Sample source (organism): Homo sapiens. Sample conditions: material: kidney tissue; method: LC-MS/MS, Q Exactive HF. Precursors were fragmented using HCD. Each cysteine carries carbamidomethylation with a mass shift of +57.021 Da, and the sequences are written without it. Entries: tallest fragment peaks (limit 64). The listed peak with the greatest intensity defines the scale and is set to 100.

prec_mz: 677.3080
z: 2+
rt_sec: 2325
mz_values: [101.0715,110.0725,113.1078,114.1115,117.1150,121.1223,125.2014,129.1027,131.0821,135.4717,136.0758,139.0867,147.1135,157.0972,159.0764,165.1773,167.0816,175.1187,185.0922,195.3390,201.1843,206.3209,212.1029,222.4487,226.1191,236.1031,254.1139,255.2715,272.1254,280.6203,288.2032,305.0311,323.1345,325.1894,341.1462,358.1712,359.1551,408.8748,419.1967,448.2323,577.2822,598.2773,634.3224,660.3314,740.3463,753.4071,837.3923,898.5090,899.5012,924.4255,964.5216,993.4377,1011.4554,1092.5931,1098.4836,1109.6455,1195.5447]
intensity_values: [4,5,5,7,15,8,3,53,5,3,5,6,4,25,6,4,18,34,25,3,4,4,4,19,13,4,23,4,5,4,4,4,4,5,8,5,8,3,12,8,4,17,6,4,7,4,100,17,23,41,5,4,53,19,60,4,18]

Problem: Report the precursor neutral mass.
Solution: 1352.601 Da, calculated as (m/z − 1.00728) × 2.

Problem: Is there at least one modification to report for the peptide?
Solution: No, there is none to report.

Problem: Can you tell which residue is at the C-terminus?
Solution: Arginine, i.e. R.

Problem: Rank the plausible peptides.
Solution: GTPSSSPYECLR
Est. probability: 99%

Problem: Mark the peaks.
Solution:
131.0821: a2
136.0758: Y immonium
157.0972: int. PS-28
159.0764: b2
167.0816: int. PS-18
175.1187: y1
185.0922: int. PS
254.1139: int. PSS-18
272.1254: int. PSS
288.2032: y2
359.1551: int. PSSS
419.1967: y6^2
448.2323: y3
577.2822: y4
598.2773: y10^2
740.3463: y5
837.3923: y6
924.4255: y7
993.4377: y8-18
1011.4554: y8
1098.4836: y9
1195.5447: y10

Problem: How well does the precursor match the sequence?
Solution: Expected m/z 677.3088; deviation -1.2 ppm.